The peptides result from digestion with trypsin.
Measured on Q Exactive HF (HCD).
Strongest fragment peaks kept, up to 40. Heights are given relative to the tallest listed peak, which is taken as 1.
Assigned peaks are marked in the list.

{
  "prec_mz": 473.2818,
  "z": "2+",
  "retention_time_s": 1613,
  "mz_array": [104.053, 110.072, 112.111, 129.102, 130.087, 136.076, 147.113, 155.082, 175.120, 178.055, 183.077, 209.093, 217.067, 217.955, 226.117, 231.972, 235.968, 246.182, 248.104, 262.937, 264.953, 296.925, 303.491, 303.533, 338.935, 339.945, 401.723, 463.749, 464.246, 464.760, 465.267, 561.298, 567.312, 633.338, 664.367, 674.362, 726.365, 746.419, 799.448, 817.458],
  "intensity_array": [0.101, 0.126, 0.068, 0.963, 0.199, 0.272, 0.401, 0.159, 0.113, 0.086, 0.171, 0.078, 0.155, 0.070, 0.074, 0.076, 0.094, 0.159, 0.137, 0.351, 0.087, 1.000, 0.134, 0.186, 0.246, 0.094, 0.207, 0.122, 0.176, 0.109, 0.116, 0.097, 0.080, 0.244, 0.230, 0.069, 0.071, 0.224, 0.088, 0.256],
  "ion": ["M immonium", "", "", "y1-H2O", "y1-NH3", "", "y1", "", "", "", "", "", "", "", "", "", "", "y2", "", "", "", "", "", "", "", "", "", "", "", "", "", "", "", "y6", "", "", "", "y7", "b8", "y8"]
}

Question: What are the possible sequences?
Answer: KAIANAMVK, very strong, 99%

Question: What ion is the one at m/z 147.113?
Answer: The peak at m/z 147.113 is assigned to y1, which represents the last residue (K), charge 1+.